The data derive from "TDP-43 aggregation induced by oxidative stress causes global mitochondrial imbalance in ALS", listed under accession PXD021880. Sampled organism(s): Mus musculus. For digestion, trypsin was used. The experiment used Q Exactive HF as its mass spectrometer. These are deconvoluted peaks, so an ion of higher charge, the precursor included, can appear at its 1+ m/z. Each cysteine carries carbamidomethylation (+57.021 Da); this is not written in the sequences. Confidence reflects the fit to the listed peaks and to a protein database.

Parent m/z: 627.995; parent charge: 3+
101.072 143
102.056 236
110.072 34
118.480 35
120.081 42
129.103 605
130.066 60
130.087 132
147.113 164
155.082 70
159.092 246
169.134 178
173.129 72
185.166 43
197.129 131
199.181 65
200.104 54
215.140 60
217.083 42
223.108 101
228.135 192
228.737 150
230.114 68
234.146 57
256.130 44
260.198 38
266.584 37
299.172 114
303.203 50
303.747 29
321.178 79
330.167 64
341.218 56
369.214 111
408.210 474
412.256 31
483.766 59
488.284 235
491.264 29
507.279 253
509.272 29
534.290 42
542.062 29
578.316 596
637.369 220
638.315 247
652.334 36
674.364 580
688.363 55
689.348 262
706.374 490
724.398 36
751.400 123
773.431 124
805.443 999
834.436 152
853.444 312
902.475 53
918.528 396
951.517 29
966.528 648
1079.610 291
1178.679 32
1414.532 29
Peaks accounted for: 147.113 = y1 +K | 303.203 = y3 +GV | 488.284 = y5 +GQ | 674.364 = y6 +W | 773.431 = y7 +V | 902.475 = y8 +E | 197.129 = b2 +VP | 509.272 = b5 +PSQ | 638.315 = b6 +E | 751.400 = b7 +L | 129.103 = y1-H2O | 130.087 = y1-NH3 | 491.264 = b5-H2O | 834.436 = b8-H2O | 169.134 = a2 | 652.334 = internal-PPSQEL | 101.072 = Q immonium | 102.056 = E immonium | 159.092 = W immonium
Shortlist:
- VPPSQELTQEVWGQGVK: 0.99
PTMs: none
Molecular formula: C84H132N22O27
Calculated mass: 1880.9632 Da
Source protein: TATA box-binding protein-associated factor RNA polymerase I subunit C (Taf1c, Q6PDZ2)
Residues: 760-776
Neutral mass: 1880.963 Da